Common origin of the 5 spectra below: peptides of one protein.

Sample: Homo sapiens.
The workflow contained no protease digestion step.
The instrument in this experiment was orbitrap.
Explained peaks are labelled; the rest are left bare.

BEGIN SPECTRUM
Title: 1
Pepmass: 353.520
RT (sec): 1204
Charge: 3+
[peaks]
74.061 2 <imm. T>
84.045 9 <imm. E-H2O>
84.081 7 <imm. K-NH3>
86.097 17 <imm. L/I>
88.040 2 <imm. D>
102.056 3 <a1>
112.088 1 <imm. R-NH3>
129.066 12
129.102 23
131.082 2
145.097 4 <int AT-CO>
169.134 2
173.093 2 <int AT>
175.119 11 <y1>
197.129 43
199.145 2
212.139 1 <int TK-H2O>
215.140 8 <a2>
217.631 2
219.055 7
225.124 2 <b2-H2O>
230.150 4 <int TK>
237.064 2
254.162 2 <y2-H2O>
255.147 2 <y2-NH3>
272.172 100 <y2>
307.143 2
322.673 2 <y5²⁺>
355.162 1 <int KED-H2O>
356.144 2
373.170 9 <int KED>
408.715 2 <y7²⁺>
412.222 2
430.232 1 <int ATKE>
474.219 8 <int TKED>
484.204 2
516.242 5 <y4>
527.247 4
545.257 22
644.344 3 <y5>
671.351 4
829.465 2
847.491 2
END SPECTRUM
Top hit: EIATKEDPR (prob. 98%)

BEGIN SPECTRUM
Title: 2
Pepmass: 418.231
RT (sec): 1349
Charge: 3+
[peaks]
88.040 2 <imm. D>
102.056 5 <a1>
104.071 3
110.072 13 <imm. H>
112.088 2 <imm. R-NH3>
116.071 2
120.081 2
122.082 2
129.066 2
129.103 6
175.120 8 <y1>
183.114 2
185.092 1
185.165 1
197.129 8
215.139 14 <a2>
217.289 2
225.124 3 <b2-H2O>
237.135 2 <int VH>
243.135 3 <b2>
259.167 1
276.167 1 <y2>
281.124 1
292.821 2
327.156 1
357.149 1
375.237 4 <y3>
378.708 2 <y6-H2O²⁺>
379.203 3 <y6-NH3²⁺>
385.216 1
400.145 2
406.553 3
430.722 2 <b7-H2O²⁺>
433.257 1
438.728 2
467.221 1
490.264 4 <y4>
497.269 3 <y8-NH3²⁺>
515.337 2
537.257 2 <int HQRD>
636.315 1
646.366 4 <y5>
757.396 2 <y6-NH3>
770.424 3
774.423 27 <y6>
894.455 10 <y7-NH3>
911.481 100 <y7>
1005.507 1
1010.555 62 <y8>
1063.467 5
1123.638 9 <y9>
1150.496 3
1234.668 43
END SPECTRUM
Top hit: ELVHQRDVTR (prob. 99%)

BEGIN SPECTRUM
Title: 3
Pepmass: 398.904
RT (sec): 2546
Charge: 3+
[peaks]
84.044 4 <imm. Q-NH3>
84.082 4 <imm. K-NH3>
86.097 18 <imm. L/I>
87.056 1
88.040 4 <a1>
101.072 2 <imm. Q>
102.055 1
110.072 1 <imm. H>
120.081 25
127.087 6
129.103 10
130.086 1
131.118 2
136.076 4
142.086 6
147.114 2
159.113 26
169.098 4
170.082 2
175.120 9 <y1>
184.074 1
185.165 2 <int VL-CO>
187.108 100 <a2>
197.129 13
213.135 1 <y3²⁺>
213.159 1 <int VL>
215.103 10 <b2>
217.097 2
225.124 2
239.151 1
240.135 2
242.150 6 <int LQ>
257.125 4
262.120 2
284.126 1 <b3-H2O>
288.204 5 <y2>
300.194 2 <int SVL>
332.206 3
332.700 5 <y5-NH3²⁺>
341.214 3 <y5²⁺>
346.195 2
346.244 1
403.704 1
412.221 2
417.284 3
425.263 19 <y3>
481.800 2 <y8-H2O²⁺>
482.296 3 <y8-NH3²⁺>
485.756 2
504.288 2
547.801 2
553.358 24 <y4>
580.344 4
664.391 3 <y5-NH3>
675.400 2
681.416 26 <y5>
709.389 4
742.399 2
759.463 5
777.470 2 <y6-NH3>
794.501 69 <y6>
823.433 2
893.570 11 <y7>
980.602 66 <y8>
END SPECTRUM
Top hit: DVSVLQKHLR (prob. 99%)

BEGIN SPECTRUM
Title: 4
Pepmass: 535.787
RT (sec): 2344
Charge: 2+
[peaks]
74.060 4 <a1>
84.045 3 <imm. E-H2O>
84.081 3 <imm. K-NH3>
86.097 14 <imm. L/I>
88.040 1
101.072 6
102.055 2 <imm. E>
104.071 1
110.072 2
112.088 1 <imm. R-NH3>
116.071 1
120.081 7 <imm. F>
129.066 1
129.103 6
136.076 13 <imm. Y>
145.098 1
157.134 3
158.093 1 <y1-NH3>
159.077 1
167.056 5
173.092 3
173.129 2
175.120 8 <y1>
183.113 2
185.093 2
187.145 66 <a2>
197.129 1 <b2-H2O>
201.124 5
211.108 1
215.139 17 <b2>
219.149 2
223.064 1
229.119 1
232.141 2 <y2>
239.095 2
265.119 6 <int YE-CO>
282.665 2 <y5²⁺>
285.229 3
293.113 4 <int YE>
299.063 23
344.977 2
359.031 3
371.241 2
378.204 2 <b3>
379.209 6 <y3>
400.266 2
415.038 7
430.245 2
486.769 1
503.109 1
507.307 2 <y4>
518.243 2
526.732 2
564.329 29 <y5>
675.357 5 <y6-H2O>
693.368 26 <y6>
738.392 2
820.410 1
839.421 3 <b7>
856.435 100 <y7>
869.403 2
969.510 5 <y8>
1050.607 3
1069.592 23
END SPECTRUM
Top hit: TIYEGKFGR (prob. 99%)

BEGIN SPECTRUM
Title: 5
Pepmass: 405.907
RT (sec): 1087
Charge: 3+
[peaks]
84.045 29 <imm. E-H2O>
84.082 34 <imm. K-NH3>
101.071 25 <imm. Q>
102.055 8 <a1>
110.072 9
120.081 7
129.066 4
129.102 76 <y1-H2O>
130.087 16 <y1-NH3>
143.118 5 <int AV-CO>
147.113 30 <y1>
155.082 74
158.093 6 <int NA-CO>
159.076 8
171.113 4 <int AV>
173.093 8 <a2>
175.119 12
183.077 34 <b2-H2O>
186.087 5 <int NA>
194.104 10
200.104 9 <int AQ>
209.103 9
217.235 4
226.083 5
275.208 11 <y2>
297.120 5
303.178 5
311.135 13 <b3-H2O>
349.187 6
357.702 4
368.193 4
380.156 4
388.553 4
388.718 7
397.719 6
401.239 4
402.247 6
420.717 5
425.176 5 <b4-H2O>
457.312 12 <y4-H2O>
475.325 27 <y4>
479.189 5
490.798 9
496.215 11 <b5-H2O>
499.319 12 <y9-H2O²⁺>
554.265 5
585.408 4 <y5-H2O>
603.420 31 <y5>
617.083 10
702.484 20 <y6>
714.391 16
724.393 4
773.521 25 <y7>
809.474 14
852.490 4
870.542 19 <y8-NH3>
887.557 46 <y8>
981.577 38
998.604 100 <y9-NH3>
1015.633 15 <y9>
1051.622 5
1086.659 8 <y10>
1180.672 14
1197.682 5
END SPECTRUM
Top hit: EAQNAVKSIKK (prob. 99%)

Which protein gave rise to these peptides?
Cytoplasmic dynein 1 heavy chain 1 (DYNC1H1, Q14204).